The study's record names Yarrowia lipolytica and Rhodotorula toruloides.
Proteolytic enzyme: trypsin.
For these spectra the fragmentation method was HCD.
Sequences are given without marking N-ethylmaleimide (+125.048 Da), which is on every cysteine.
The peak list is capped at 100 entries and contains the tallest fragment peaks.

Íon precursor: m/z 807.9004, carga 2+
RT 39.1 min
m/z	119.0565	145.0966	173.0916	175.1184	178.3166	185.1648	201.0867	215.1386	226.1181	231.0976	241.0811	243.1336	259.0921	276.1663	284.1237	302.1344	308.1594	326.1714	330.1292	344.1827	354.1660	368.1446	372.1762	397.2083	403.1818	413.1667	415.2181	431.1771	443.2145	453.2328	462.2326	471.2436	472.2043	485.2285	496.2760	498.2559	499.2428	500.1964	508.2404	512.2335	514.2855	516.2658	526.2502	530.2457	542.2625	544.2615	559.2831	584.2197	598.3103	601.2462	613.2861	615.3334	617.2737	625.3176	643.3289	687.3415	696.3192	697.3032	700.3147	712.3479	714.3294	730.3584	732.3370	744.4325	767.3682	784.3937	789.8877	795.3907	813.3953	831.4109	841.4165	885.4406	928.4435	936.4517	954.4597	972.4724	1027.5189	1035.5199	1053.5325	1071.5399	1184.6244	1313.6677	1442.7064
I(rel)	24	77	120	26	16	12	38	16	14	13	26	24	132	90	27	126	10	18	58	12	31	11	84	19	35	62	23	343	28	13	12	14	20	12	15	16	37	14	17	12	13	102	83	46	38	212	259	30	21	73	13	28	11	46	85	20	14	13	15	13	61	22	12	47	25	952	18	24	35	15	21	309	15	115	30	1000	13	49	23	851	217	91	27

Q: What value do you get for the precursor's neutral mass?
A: 1613.786 Da, obtained as 2 × (m/z − 1.00728).

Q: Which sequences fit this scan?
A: TAEEIVSTPQPGETR - confident, 99%

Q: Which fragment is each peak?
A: 972.47 -> y9+, 784.39 -> y7+, 1071.54 -> y10+, 431.18 -> b4+, 885.44 -> y8+, 559.28 -> y5+, 1184.62 -> y11+, 544.26 -> b5+, 259.09 -> internal EE, 302.13 -> b3+, 173.09 -> b2+, 516.27 -> a5+, 1313.67 -> y12+, 276.17 -> y2+, 643.33 -> b6+, 372.18 -> internal EEI, 526.25 -> b5-H2O+, 145.10 -> a2+, 413.17 -> b4-H2O+, 330.13 -> internal AEE, 625.32 -> b6-H2O+, 201.09 -> internal AE, 813.40 -> b8-H2O+, 403.18 -> a4+, 354.17 -> internal EEI-H2O, 954.46 -> y9-H2O+, 615.33 -> a6+, 443.21 -> internal AEEI, 284.12 -> b3-H2O+, 1442.71 -> y13+, 241.08 -> internal EE-H2O, 175.12 -> y1+, 767.37 -> y7-NH3+, 243.13 -> internal EI, 1053.53 -> y10-H2O+, 730.36 -> b7+, 687.34 -> y6+, 215.14 -> internal EI-CO, 831.41 -> b8+, 226.12 -> internal PQ, 471.24 -> internal EEIV, 231.10 -> internal ET, 712.35 -> b7-H2O+, 462.23 -> y4+

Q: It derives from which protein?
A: DUF4110 domain-containing protein (AAT19DRAFT_11499, A0A2S9ZWY5, Rhodotorula toruloides), residues 661 to 675; number of other genes with the same peptide: 2.

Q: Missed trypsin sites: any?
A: No missed sites.

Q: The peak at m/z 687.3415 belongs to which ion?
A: The ion y6+ gives the peak at m/z 687.3415; it corresponds to the last 6 residues (QPGETR), charge 1+.